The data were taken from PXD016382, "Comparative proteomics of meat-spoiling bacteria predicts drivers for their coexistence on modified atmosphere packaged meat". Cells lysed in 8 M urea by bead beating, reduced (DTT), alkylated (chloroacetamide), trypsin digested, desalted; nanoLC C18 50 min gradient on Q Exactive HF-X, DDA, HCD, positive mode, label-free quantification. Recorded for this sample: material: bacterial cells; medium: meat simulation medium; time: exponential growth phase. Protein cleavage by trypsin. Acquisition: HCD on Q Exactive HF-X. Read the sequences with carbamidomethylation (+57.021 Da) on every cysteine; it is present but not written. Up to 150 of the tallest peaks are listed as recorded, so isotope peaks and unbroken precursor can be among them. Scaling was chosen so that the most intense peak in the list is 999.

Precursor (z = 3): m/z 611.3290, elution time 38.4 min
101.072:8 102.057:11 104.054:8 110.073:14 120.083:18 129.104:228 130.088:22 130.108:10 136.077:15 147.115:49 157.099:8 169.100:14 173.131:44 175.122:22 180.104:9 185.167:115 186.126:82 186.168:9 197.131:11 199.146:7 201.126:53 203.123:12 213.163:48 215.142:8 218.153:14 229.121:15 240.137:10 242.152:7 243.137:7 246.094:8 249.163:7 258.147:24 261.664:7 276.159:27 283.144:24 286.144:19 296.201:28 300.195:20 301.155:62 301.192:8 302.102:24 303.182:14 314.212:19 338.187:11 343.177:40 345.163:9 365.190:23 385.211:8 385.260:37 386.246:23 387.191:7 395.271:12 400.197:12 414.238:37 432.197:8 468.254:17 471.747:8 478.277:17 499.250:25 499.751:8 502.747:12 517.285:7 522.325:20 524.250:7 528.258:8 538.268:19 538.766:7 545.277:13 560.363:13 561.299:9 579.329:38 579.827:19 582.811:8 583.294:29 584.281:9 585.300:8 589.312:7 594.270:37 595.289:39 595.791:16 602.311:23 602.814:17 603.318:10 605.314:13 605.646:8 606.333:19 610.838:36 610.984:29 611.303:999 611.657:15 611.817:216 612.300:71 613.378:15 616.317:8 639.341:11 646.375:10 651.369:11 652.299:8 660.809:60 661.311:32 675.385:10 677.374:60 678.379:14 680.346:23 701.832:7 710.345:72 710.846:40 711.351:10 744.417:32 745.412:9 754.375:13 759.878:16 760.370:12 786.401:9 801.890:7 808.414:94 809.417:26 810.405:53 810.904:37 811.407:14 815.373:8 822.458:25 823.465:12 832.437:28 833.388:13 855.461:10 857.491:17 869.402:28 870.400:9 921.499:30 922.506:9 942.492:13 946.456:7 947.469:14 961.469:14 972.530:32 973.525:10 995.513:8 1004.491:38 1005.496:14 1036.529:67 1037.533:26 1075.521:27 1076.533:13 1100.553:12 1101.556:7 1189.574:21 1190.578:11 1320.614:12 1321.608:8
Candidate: VITVVMNAGDGETNKGAR
ID confidence: good, 90%
Also possible: nothing close
PTMs: none | Molecular formula: C75H130N24O27S | Calculated monoisotopic mass: 1830.9258 Da | Mass error: +21.5 ppm | Cleavages seen: 12 of 17 | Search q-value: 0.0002 | Protein: serine-type D-Ala-D-Ala carboxypeptidase (RAK27_15080, A0AAW9K5Y1) | Residues: 279-296 | Species: Carnobacterium maltaromaticum | Measured neutral mass: 1830.965 Da
Identified fragments:
  102.057 imm(E)
  104.054 imm(M)
  175.122 y1
  185.167 a2
  186.168 a2 isotope
  213.163 b2
  296.201 b3-H2O
  300.195 internal-TVV
  302.102 internal-DGE
  303.182 y3
  314.212 b3
  345.163 internal-VMN
  395.271 b4-H2O
  502.747 y10^2+
  538.268 y11^2+
  538.766 y11^2+ isotope
  595.289 y12^2+
  595.791 y12^2+ isotope
  605.314 prec-H2O^3+
  605.646 prec-H2O^3+ isotope
  646.375 y6
  652.299 y13-NH3^2+
  660.809 y13^2+
  661.311 y13^2+ isotope
  701.832 y14-NH3^2+
  710.345 y14^2+
  710.846 y14^2+ isotope
  711.351 y14^2+ 2nd isotope
  759.878 y15^2+
  801.890 y16-NH3^2+
  810.405 y16^2+
  810.904 y16^2+ isotope
  811.407 y16^2+ 2nd isotope
  832.437 y8
  947.469 y9
  1004.491 y10
  1005.496 y10 isotope
  1075.521 y11
  1076.533 y11 isotope
  1189.574 y12
  1190.578 y12 isotope
  1320.614 y13
  1321.608 y13 isotope
Looks chimeric with: KMTELQGTSGFEHPIR, charge 3, m/z 610.99; its peaks: y3 385.260, y4 522.325, y5 651.369, y7 855.461, y8 942.492